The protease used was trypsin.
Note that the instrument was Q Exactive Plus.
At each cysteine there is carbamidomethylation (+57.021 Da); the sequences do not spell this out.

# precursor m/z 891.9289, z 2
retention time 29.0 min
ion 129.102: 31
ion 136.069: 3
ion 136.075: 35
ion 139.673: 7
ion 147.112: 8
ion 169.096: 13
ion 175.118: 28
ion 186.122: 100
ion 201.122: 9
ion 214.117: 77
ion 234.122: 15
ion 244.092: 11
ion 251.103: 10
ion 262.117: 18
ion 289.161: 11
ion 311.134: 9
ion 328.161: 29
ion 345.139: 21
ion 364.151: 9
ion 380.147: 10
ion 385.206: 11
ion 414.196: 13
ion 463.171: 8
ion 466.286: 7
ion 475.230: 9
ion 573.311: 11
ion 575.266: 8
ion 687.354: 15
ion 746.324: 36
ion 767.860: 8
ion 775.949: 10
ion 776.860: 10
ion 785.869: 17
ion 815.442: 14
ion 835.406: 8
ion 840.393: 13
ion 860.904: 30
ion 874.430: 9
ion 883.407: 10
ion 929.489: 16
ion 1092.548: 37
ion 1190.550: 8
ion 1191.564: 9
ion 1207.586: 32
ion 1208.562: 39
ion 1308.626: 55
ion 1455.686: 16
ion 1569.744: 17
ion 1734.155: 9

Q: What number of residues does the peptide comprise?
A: Length: 15 residues.

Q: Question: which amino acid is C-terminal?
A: That is arginine (R).

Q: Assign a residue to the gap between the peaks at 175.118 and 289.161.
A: The spacing comes out at 114.043. That corresponds to asparagine (N), residue mass 114.043.

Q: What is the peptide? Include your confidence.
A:
1) NVNFTDYNKNNGLNR - 0.99

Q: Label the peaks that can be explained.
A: y1 = 175.118, y2 = 289.161, y5 = 573.311, y6 = 687.354, y7 = 815.442, y8 = 929.489, y9 = 1092.548, y10 = 1207.586, y11 = 1308.626, y12 = 1455.686, y13 = 1569.744, b2 = 214.117, b3 = 328.161, b4 = 475.230, y10-NH3 = 1190.550, y13-NH3^2+ = 776.860, b3-NH3 = 311.134, a2 = 186.122, precursor-NH3^2+ = 883.407, internal NF-CO = 234.122, internal NF = 262.117, internal FTD = 364.151, internal TDY = 380.147, imm Y = 136.075

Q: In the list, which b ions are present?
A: b2, b3 and b4.

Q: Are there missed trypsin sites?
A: Count: 1. Location: after K9.

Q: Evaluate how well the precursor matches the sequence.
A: We calculate m/z 891.9295, so the error is -0.7 ppm.

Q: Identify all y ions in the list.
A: y1, y2, y5, y6, y7, y8, y9, y10, y11, y12 and y13.